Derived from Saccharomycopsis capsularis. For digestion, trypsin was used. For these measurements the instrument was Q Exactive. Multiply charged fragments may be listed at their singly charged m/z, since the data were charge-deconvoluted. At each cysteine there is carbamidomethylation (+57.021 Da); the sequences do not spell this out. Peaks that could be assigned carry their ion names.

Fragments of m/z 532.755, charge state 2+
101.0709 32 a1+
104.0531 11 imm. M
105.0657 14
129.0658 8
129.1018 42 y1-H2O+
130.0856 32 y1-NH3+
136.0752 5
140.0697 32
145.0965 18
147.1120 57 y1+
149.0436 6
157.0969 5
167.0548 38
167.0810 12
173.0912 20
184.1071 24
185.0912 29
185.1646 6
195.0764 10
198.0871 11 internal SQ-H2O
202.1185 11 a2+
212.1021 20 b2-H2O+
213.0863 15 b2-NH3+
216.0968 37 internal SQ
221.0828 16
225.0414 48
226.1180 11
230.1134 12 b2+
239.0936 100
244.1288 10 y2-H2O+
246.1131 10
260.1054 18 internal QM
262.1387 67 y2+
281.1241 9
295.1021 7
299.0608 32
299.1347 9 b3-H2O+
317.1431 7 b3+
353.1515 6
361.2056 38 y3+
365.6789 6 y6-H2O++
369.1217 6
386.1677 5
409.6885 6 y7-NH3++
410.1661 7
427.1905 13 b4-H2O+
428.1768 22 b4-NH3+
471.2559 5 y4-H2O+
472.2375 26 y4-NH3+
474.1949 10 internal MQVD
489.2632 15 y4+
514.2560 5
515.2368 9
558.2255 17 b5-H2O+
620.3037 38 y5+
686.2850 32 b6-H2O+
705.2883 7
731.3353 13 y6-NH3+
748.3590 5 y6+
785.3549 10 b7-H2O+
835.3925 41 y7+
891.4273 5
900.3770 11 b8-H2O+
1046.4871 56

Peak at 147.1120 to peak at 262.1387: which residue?
The spacing comes out at 115.0267. That corresponds to aspartate (D), residue mass 115.0269.

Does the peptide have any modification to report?
No modification to report.

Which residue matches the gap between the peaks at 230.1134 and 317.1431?
Delta = 87.0297; match: serine (S) (residue mass 87.0320).

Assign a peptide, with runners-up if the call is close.
QTSQMQVDK
Match confidence: 99%

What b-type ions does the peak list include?
b2 and b3.

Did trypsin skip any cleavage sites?
No.

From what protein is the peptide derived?
Aldehyde dehydrogenase 5, mitochondrial (DASC09_041190, A0AAV5QQU9, Saccharomycopsis crataegensis), residues 343 to 351.